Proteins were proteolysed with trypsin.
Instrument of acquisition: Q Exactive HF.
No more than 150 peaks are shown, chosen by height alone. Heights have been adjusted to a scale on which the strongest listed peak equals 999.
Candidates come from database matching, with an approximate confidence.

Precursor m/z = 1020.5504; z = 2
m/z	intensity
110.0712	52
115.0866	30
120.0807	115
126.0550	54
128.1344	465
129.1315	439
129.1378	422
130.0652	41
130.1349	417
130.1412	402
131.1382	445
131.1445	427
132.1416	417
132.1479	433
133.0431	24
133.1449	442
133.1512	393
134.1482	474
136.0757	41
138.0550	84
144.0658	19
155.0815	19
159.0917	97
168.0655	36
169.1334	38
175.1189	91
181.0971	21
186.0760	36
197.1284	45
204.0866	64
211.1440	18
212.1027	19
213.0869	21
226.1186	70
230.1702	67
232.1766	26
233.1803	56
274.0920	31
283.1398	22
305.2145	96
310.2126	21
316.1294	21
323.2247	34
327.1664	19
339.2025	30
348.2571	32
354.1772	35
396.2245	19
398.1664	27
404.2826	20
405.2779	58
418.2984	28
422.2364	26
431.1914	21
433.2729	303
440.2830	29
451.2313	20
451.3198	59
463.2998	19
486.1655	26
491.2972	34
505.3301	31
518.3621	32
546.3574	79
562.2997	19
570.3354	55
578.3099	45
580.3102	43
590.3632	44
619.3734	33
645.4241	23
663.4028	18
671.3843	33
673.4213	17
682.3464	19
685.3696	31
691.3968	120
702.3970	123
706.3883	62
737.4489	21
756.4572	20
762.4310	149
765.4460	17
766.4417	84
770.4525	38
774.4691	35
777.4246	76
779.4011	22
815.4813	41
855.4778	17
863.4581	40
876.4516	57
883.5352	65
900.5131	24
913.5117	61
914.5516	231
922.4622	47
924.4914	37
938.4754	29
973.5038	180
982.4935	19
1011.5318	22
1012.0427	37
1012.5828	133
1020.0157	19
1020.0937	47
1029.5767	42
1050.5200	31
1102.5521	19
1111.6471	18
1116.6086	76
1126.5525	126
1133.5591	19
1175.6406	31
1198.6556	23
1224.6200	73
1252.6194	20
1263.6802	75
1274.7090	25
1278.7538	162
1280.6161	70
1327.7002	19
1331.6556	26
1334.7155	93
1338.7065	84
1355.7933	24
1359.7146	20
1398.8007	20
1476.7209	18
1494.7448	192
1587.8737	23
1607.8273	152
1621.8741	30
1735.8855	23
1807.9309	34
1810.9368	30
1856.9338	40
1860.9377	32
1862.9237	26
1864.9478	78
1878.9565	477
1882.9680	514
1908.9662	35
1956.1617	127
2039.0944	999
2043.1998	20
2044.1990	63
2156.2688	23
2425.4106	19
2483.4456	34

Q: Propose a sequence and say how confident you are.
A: (tmtpro)-QIC(cam)AFSDVLPVLSMR
Match confidence: secure, 99%

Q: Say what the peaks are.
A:
F immonium	120.0807
reporter ion	128.1344
reporter ion	129.1315
reporter ion	129.1378
reporter ion	130.1349
reporter ion	130.1412
reporter ion	131.1382
reporter ion	131.1445
reporter ion	132.1416
reporter ion	132.1479
C(cam) immonium	133.0431
reporter ion	133.1449
reporter ion	133.1512
reporter ion	134.1482
y1	175.1189
intact tag	305.2145
internal VLP	310.2126
a1	405.2779
b1	433.2729
a2	518.3621
b2	546.3574
y6-NH3	685.3696
y6	702.3970
b3	706.3883
b4	777.4246
y7	815.4813
y8	914.5516
b5	924.4914
b6	1011.5318
prec-NH3++	1012.0427
y9	1029.5767
y10	1116.6086
b7	1126.5525
y11	1263.6802
y12	1334.7155
b9	1338.7065
y13	1494.7448
y14	1607.8273

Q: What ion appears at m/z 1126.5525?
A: Peak m/z 1126.5525 -> b7: the first 7 residues (QICAFSD), charge 1+.

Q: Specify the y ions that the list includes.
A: y1, y6, y7, y8, y9, y10, y11, y12, y13 and y14.